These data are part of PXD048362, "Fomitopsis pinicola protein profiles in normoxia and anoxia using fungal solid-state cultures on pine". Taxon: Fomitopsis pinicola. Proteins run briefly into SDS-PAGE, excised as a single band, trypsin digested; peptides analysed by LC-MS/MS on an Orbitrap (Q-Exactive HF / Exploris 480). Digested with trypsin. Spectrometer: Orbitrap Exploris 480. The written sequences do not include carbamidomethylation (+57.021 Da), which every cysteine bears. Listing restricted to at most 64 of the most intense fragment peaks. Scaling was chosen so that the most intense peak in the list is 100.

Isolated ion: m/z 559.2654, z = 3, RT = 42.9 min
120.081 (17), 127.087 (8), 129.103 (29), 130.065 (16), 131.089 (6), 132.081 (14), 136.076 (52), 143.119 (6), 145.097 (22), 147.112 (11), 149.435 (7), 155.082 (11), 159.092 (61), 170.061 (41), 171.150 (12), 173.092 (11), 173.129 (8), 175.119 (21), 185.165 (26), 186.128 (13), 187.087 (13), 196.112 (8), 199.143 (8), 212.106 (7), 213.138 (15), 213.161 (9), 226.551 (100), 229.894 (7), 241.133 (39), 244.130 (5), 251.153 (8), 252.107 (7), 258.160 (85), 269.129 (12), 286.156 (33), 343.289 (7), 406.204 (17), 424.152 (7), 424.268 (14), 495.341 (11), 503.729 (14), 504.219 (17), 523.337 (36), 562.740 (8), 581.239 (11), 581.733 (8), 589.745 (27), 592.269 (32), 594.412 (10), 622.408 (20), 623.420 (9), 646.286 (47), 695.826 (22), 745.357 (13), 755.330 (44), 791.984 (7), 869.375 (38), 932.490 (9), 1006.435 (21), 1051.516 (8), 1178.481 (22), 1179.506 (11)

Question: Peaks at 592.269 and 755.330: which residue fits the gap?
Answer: The step is 163.061; tyrosine (Y) has residue mass 163.063 and matches it.

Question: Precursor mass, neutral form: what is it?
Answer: It is 1674.774 Da, since (m/z − 1.00728) × 3 gives that value.

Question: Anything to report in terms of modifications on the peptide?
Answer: Modifications to report: none.

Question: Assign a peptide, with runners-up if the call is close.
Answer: WVVIGDHNYGEGSSR
Confidence in the match: secure
Competing matches: none found

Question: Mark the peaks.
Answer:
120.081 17 unassigned
127.087 8 unassigned
129.103 29 unassigned
130.065 16 unassigned
131.089 6 unassigned
132.081 14 unassigned
136.076 52 imm. Y
143.119 6 unassigned
145.097 22 unassigned
147.112 11 unassigned
149.435 7 unassigned
155.082 11 unassigned
159.092 61 imm. W
170.061 41 unassigned
171.150 12 int VV-CO
173.092 11 unassigned
173.129 8 unassigned
175.119 21 y1
185.165 26 int VI-CO
186.128 13 unassigned
187.087 13 unassigned
196.112 8 unassigned
199.143 8 int VV
212.106 7 unassigned
213.138 15 unassigned
213.161 9 int VI
226.551 100 unassigned
229.894 7 unassigned
241.133 39 unassigned
244.130 5 unassigned
251.153 8 unassigned
252.107 7 int HN
258.160 85 a2
269.129 12 unassigned
286.156 33 b2
343.289 7 unassigned
406.204 17 y4
424.152 7 unassigned
424.268 14 unassigned
495.341 11 unassigned
503.729 14 unassigned
504.219 17 unassigned
523.337 36 unassigned
562.740 8 unassigned
581.239 11 y11-NH3++
581.733 8 unassigned
589.745 27 y11++
592.269 32 y6
594.412 10 unassigned
622.408 20 unassigned
623.420 9 unassigned
646.286 47 y12++
695.826 22 y13++
745.357 13 y14++
755.330 44 y7
791.984 7 unassigned
869.375 38 y8
932.490 9 unassigned
1006.435 21 y9
1051.516 8 unassigned
1178.481 22 y11
1179.506 11 unassigned

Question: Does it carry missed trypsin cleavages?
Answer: There are none.

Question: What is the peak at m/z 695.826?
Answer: m/z 695.826 is assigned as y13++, that is, the last 13 residues (VIGDHNYGEGSSR), charge 2+.

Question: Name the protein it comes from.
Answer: Aconitate hydratase, mitochondrial (FOMPIDRAFT_1051810, S8FI30, Fomitopsis schrenkii), residues 639 to 653.

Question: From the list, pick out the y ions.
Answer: y1, y4, y6, y7, y8, y9, y11, y12, y13 and y14.